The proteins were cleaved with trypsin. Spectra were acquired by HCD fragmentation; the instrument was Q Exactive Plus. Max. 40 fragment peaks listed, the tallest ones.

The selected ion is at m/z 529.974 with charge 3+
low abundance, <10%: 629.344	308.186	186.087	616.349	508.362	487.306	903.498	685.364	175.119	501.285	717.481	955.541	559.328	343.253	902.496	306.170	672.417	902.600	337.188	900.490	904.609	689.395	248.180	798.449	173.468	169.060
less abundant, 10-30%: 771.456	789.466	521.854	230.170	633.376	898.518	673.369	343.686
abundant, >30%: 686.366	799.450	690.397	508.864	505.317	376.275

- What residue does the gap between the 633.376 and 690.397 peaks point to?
  The residue matching the gap of 57.021 is glycine (G), residue mass 57.021.

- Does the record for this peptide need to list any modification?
  Yes, it bears a TMT 6/10/11-plex tag on the N-terminus and a TMT 6/10/11-plex tag on K11.

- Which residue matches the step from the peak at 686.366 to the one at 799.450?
  Gap: 113.084 | Match: leucine or isoleucine (L/I) | Residue mass: 113.084

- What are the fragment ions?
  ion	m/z
b5	686.366
b6	799.450
y4	690.397
y2	505.317
y1	376.275
y5-H2O	771.456
y5	789.466
whole tag	230.170
y3	633.376
b7	898.518
y4-NH3	673.369
b4	629.344
y3-H2O 2+	308.186
internal QG	186.087
y3-NH3	616.349
y2-H2O	487.306
b3	501.285
b8	955.541
y4-NH3 2+	337.188

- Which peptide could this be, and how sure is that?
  {"[TMT6plex]-PSSQGLVGQEK[TMT6plex]": "99%"}

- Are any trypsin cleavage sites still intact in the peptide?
  No, none.

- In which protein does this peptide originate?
  RuvB-like helicase (CTHT_0006170, G0RYC2, Chaetomium thermophilum), residues 41 to 51.

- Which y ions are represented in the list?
  y1, y2, y3, y4 and y5.